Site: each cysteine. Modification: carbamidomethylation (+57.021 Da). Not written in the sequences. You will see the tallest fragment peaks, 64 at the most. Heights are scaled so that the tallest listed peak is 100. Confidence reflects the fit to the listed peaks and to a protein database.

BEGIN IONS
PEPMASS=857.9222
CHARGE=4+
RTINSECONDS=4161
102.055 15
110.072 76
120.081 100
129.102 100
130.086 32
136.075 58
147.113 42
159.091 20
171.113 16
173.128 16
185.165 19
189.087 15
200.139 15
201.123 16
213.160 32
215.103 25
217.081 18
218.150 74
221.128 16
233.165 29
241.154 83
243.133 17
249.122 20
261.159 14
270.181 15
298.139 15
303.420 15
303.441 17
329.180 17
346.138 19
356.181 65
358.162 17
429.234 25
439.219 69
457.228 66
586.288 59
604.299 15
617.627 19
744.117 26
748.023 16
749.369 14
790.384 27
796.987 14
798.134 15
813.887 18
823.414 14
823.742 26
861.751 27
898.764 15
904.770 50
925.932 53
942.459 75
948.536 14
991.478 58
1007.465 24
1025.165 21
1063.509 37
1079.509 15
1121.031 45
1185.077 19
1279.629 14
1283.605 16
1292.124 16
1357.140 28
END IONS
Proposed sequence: [Formyl]-LVDTFLEDVKNLYHSEAFSINFRDAEEAK (prob. 0.90)
Modifications: formylation on the N-terminus | Theoretical neutral mass: 3427.6572 Da | Mass error: +0.7 ppm | Intensity explained: 86% | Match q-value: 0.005 | Organism: Bos taurus
Assigned peaks:
147.113 y1
218.150 y2
1079.509 y9
1279.629 y11
749.369 y13++
813.887 y14++
925.932 y16++
617.627 y16+++
1007.465 y17++
1121.031 y19++
1185.077 y20++
790.384 y20+++
823.414 y21+++
1292.124 y22++
861.751 y22+++
904.770 y23+++
942.459 y24+++
991.478 y25+++
1025.165 y26+++
1063.509 y27+++
241.154 b2
356.181 b3
457.228 b4
604.299 b5
129.102 y1-H2O
130.086 y1-NH3
200.139 y2-H2O
201.123 y2-NH3
329.180 y3-H2O
1283.605 y22-NH3++
439.219 b4-H2O
586.288 b5-H2O
213.160 a2
429.234 a4
189.087 internal DT-CO
215.103 internal VD
217.081 internal DT
221.128 internal TF-CO
233.165 internal FL-CO
243.133 internal LE
249.122 internal TF
261.159 internal FL
358.162 internal LED
102.055 imm. E
110.072 imm. H
120.081 imm. F
136.075 imm. Y
823.742 y21+++ M+1

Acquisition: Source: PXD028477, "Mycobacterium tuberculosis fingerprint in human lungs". The study covers Homo sapiens and Mycobacterium tuberculosis H37Rv. The sample: material: exhaled breath condensate; extract: total protein, trypsin digest. For digestion, trypsin was used. Acquisition was done on Q Exactive HF-X.